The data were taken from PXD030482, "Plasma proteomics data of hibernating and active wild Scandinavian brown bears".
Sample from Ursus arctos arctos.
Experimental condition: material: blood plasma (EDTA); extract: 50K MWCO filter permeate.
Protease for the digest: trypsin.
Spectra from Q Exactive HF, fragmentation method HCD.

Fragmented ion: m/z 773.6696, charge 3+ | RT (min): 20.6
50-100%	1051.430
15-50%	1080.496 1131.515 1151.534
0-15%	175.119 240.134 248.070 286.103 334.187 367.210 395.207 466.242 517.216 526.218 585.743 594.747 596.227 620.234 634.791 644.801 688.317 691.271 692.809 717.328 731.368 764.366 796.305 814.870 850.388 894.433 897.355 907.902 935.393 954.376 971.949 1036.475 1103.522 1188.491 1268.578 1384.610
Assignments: 1051.430 [y9], 1131.515 [b10], 526.218 [y9(2+)], 954.376 [y8], 935.393 [b8], 692.809 [y12(2+)], 814.870 [y14(2+)], 1188.491 [y10], 691.271 [b6], 585.743 [y10-H2O(2+)], 850.388 [y15(2+)], 907.902 [y16(2+)], 594.747 [y10(2+)], 248.070 [b2], 620.234 [b5], 1384.610 [y12], 517.216 [y9-H2O(2+)], 1036.475 [y18(2+)], 971.949 [y17(2+)], 1268.578 [b11], 175.119 [y1], 634.791 [b11(2+)], 596.227 [y4], 897.355 [y7], 334.187 [internal PVH], 796.305 [y6], 1103.522 [a10]
Candidate: SC[+57.0215]EKDAPFPVHPGTAEC[+57.0215]C[+57.0215]TR 0.99
PTMs: carbamidomethylation on C2, carbamidomethylation on C17 and carbamidomethylation on C18
Theoretical neutral mass: 2317.9878 Da
Matched intensity: 74%
Bonds covered: 13 of 19
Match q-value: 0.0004
Observed mass: 2317.987 Da
Order not fixed by the main ion series: S1-C2, P7-F8, P9-V10, A15-E16, C17-T19
Likely interfering peptide: IGSHAGEYGGEALER, 2+, precursor 773.37. Ions: 395.207 [b4], 466.242 [b5], 731.368 [y7], 894.433 [y8], 1080.496 [y10], 1151.534 [y11]